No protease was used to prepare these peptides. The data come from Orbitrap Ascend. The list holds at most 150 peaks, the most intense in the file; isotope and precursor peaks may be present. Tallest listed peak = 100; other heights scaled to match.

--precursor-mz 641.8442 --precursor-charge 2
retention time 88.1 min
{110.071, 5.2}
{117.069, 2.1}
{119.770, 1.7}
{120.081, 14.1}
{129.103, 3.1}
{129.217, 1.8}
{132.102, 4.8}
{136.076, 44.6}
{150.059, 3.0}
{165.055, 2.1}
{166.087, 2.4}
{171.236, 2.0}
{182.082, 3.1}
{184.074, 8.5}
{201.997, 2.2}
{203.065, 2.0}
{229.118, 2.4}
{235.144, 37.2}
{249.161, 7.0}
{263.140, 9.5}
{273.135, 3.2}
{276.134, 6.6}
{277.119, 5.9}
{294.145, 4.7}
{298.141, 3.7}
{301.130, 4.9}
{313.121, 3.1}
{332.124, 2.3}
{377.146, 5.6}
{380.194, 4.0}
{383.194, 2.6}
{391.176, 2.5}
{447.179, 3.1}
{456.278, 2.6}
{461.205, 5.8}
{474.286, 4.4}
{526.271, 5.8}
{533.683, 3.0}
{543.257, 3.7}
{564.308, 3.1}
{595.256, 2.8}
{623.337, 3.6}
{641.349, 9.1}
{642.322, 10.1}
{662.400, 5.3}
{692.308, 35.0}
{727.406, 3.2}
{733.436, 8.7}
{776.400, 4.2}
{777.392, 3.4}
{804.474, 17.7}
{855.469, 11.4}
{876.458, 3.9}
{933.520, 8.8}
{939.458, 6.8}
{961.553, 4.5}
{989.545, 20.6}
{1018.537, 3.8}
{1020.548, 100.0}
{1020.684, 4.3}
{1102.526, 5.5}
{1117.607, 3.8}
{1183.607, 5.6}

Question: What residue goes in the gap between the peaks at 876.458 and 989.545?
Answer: The observed gap, 113.087, agrees with the residue mass of leucine or isoleucine (L/I), 113.084.

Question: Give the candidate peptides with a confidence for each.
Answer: VYSEAARVLQF
Certainty: near certain

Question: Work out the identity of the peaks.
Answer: imm. F = 120.081, imm. Y = 136.076, y1 = 166.087, a2 = 235.144, b2 = 263.140, y2-H2O = 276.134, y2-NH3 = 277.119, y2 = 294.145, b7-H2O^2 = 380.194, b4-H2O = 461.205, y5 = 662.400, y6 = 733.436, b7 = 777.392, y7 = 804.474, b8 = 876.458, y8 = 933.520, a9 = 961.553, b9 = 989.545, y9 = 1020.548, b10 = 1117.607, y10 = 1183.607

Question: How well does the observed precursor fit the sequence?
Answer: The calculated m/z comes out at 641.8431, for an error of +1.6 ppm.